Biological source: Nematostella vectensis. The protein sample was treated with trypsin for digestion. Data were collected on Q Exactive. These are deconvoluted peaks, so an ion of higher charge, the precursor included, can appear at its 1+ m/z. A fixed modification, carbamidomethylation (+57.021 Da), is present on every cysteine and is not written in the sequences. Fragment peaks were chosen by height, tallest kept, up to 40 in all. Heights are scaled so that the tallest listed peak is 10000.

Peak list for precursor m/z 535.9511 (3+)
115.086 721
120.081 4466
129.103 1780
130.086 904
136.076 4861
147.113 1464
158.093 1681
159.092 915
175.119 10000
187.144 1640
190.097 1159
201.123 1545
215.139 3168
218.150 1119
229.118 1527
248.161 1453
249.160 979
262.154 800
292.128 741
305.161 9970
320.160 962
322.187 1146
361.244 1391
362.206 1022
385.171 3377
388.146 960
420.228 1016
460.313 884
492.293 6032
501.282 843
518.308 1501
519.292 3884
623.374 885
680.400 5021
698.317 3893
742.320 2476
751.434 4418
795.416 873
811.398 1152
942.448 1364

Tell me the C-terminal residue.
K, lysine.

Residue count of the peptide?
Length: 15 residues.

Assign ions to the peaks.
129.103 is y1-H2O+ | 130.086 is y1-NH3+ | 136.076 is immonium Y | 147.113 is y1+ | 201.123 is a2+ | 229.118 is b2+ | 248.161 is y2+ | 292.128 is int(AGY) | 320.160 is int(GYV) | 361.244 is y3+ | 385.171 is int(PTAD) | 460.313 is y4+ | 623.374 is y5+ | 680.400 is y6+ | 742.320 is b7+ | 751.434 is y7+

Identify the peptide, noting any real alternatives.
LDEPTADIAGYVLTK (very high, 99%)